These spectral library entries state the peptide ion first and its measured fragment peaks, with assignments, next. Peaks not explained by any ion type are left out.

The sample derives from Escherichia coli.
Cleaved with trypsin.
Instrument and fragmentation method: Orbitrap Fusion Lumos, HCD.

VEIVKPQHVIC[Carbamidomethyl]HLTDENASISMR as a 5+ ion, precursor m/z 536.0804
175.120;7 (y1)
201.124;17 (a2)
229.119;20 (b2)
253.642;6 (y4^2)
297.158;8 (y5^2)
306.161;8 (y2)
342.204;6 (b3)
393.193;100 (y3)
466.273;6 (b8^2)
506.277;60 (y4)
515.808;5 (b9^2)
532.478;21 (precursor-H2O^5)
532.678;26 (precursor-NH3^5)
532.878;29 (precursor-NH3^5+i)
533.079;14 (precursor-NH3^5+2i)
533.279;8 (precursor-NH3^5+3i)
590.652;6 (b15^3)
590.987;8 (b15^3+i)
593.309;48 (y5)
633.667;25 (b16^3)
664.347;5 (y6)
671.681;80 (b17^3)
695.360;41 (b18^3)
724.371;16 (b19^3)
949.996;8 (b16^2)
1007.017;10 (b17^2)
Probability correct: 0.99